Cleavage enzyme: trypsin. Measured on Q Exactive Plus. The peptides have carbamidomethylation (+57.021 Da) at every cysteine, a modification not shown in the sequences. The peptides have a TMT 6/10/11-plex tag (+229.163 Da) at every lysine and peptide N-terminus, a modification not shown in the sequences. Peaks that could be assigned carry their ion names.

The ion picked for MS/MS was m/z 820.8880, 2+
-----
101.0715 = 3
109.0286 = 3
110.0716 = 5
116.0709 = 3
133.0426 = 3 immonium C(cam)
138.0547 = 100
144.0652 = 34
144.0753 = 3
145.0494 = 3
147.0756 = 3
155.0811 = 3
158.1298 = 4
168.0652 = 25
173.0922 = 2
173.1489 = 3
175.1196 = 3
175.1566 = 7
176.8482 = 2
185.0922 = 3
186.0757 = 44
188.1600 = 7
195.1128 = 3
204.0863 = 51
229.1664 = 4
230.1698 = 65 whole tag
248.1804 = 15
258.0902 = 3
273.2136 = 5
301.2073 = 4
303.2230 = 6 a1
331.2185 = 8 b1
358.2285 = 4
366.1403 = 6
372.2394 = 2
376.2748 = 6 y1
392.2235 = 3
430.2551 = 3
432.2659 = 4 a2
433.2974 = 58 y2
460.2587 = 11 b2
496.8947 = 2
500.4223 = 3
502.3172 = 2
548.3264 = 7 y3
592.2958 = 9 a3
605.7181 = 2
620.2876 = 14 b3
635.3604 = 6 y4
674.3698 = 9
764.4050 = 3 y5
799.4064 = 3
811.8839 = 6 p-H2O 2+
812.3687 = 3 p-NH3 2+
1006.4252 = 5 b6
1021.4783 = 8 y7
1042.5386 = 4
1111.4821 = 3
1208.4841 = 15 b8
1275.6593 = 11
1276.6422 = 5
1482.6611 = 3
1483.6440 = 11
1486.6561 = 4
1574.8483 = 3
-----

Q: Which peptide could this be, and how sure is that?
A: TECPCESN[Deamidated]GK [99%]